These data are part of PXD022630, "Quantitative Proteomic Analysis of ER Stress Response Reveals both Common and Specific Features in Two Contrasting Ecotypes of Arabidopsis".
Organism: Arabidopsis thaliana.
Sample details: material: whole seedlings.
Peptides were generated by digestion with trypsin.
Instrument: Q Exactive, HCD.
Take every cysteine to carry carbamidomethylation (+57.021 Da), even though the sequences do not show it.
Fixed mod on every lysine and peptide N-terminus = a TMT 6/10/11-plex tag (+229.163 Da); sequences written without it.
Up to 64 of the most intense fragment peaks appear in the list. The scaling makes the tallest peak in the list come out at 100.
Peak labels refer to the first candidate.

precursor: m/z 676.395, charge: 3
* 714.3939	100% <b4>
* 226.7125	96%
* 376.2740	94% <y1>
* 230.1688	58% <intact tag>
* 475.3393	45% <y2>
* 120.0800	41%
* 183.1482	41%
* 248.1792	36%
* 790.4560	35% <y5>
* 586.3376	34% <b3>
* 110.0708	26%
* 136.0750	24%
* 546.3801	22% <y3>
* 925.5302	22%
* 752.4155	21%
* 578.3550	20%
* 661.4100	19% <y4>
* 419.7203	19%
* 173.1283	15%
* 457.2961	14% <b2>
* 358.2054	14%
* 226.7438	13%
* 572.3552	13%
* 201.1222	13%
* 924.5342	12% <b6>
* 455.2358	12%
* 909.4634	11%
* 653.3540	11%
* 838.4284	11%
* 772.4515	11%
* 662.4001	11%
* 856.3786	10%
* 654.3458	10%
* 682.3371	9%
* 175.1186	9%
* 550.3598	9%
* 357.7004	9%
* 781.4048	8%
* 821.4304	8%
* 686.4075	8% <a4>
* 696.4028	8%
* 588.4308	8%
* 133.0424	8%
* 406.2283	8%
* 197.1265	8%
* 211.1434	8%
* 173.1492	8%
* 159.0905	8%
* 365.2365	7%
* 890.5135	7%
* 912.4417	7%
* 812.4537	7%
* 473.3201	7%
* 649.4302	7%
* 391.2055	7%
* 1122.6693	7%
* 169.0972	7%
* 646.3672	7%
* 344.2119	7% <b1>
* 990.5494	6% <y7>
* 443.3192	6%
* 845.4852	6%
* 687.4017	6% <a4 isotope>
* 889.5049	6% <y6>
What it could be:
- NLEQPILTVEDAVK: 0.99
Monoisotopic mass: 2026.1716 Da | Share of listed intensity explained: 40%
Further peaks fit a co-eluting peptide: M[Oxidation]ASFVGAM[Oxidation]AISDLVK, charge 3, m/z 677.37; its peaks: y3 588.4308, b4 682.3371, b5 781.4048, b6 838.4284, b7 909.4634